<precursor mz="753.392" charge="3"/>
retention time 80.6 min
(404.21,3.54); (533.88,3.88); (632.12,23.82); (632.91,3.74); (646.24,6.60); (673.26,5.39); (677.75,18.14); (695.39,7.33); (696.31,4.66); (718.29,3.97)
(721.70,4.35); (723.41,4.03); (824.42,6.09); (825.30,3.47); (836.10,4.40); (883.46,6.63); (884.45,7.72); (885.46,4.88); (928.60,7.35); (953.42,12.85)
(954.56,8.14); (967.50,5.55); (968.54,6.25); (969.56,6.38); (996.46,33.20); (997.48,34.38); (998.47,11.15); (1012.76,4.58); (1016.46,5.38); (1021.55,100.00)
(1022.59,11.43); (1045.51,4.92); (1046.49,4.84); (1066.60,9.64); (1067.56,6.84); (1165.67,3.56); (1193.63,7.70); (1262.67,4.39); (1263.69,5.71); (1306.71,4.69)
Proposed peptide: (fo)-MDELRPLIPVLEEYKADAK
Confidence in the match: fair, 75%
Other possibilities: none close
Observed mass: 2257.154 Da
Peak annotations: y6 at 695.39, y7 at 824.42, y8 at 953.42, y9 at 1066.60, y9 2+ at 533.88, y10 at 1165.67, y11 at 1262.67, y11 2+ at 632.12, b5 at 673.26, b7 at 883.46, b8 at 996.46, a8 at 968.54, y7 isotope at 825.30, y8 isotope at 954.56, y9 isotope at 1067.56

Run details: Species in the dataset: Mus musculus and Rattus norvegicus. Sample conditions: method: Orbitrap Elite, nanoLC-MS/MS, CID top-10, positive; genotype: wild type; treatment: affinity purification with anti-His-tag antibody. The sample was digested using trypsin. Ion dissociation was performed by CID. Fragment m/z values are accurate only to about 0.5.